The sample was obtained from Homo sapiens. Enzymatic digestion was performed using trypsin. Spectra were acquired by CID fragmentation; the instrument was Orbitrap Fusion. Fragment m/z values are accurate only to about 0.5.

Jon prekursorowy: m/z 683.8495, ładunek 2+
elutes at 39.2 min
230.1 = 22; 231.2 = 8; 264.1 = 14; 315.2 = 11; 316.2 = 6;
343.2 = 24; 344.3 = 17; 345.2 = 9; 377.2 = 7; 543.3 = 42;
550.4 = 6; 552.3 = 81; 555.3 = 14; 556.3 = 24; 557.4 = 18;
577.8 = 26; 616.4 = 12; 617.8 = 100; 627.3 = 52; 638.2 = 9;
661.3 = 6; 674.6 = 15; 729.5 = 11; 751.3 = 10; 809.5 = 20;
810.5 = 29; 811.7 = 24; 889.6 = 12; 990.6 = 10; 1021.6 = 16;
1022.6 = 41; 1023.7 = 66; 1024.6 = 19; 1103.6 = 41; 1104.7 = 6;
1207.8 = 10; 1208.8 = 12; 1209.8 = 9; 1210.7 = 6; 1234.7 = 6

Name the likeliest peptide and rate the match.
[+229.1629]-DGTILC[+57.0215]TLMN
Estimated probability: 0.99

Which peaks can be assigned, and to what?
- y9, 1022.6
- b8, 1103.6
- parent-H2O(2+), 674.6
- y2, 264.1
- b6, 889.6
- b4, 616.4
- b5, 729.5
- b7, 990.6
- y6, 751.3
- y5, 638.2
- y3, 377.2
- b9, 1234.7
- b8 isotope, 1104.7

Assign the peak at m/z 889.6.
The peak at m/z 889.6 is assigned to b6, which represents the first 6 residues (DGTILC), charge 1+.

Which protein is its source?
Calponin-2 (CNN2, Q99439), residues 56 to 65.

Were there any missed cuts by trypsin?
No.